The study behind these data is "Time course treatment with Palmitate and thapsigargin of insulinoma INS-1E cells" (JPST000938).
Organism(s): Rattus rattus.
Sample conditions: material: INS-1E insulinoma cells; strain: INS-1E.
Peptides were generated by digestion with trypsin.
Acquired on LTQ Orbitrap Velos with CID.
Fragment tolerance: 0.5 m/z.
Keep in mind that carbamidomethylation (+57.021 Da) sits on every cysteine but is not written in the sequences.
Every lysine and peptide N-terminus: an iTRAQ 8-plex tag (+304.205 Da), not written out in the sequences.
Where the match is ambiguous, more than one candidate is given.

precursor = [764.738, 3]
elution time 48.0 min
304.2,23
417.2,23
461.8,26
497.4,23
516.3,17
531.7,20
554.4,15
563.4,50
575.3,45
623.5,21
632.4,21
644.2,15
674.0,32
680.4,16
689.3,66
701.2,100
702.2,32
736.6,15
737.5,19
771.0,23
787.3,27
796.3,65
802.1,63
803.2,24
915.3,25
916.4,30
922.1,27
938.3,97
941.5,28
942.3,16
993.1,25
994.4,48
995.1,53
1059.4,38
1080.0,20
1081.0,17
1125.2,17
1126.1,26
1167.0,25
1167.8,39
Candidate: DASSQEASSPLLTGQVLER 0.99
Mods: only the fixed ones
Molecular formula: C89[13C]7H162N27[15N]O36
Theoretical neutral mass: 2291.1912 Da
Intensity explained: 67%
Cleavages seen: 10 of 18
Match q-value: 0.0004
Precursor neutral mass: 2291.192 Da
Stretches of unproven order: D1-E6, A7-S9, P10-L11
Matched peaks: 304.2 is y2 | 417.2 is y3 | 516.3 is y4 | 644.2 is y5 | 701.2 is y6 | 802.1 is y7 | 915.3 is y8 | 563.4 is y10^2 | 922.1 is b6 | 461.8 is b6^2 | 689.3 is b11^2 | 796.3 is b13^2 | 938.3 is b16^2 | 995.1 is b17^2 | 1059.4 is b18^2 | 554.4 is y10-H2O^2 | 575.3 is b9-H2O^2 | 623.5 is b10-H2O^2 | 680.4 is b11-H2O^2 | 736.6 is b12-H2O^2 | 787.3 is b13-H2O^2 | 702.2 is y6+i | 803.2 is y7+i